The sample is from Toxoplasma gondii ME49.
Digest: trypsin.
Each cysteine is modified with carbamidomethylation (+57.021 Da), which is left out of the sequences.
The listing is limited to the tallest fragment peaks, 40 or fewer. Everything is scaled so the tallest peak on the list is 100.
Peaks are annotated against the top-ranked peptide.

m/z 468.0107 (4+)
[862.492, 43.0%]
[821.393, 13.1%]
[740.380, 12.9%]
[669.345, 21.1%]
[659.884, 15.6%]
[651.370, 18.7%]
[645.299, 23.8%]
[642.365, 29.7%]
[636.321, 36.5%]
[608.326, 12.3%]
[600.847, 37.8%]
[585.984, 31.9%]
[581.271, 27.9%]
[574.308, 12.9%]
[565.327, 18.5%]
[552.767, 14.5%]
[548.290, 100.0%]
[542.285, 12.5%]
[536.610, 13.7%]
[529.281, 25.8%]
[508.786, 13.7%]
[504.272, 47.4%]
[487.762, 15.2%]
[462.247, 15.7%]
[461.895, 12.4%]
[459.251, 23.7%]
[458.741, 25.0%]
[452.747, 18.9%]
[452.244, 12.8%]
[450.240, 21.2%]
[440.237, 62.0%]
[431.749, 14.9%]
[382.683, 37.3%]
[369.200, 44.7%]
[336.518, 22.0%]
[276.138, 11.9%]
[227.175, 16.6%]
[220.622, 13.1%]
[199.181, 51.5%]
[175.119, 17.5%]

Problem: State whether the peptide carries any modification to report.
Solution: No, there is none to report.

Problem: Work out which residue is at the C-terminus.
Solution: Arginine, symbol R.

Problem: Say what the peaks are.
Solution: 175.119: y1, 369.200: y3, 440.237: y4, 220.622: y4++, 669.345: y6, 740.380: y7, 504.272: y10++, 336.518: y10+++, 608.326: y12++, 548.290: y16+++, 585.984: y17+++, 227.175: b2, 862.492: b8, 431.749: b8++, 508.786: b10++, 565.327: b11++, 600.847: b12++, 651.370: b13++, 276.138: y5-NH3++, 642.365: b13-H2O++, 199.181: a2

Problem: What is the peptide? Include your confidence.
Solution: LLSSRPAHPGLATQAGHR (prob. 99%)

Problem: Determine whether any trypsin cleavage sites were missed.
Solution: None.

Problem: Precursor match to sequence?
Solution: The mass error is +0.4 ppm, as the calculated m/z is 468.0105.